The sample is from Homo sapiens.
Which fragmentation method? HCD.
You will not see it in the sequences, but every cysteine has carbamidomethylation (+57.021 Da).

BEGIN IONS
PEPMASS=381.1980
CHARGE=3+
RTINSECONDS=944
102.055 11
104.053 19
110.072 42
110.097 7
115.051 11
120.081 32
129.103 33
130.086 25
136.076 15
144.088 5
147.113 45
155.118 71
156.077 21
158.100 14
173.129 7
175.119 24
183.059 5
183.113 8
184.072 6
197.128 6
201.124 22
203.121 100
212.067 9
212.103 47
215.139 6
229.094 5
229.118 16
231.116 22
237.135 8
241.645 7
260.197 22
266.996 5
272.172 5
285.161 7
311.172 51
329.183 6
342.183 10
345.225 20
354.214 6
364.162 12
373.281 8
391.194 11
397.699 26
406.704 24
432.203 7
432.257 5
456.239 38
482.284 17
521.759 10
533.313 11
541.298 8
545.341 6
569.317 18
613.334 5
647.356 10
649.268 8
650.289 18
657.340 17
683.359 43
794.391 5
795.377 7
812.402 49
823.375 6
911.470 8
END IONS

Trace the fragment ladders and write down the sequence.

The neutral mass calculated from the precursor m/z 381.1980 and charge 3+ is 1140.572 Da.

y series | from C-terminus | start H2O + H+ (19.018):
y1 175.119: +156.101 = R
y3 345.225: +170.106 = possibly A + V, or G + L/I
y4 482.284: +137.059 = H
y5 569.317: +87.033 = S
y6 683.359: +114.042 = N
y7 812.402: +129.043 = E
y8 911.470: +99.068 = V
Remaining mass between the last y ion and MH+: 230.11 = possibly E + T, or M + V

Result: (230.11 Da)VENSH(170.106 Da)R, incomplete where a mass is shown.

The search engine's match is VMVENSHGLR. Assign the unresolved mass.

- VM: calculated 230.109, observed 230.11
- GL: calculated 170.106, observed 170.106
Calculated mass 1140.571 Da; observed 1140.572 Da.

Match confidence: firm
Ions assigned: immonium E = 102.055; immonium M = 104.053; immonium H = 110.072; y1 = 175.119; int. VE-CO = 201.124; a2 = 203.121; int. VE = 229.118; b2 = 231.116; y4 2+ = 241.645; y5 2+ = 285.161; y6 2+ = 342.183; y3 = 345.225; y7-H2O 2+ = 397.699; y7 2+ = 406.704; y8 2+ = 456.239; y4 = 482.284; y9 2+ = 521.759; y5 = 569.317; y6 = 683.359; y7-H2O = 794.391; y7-NH3 = 795.377; y7 = 812.402; y8 = 911.470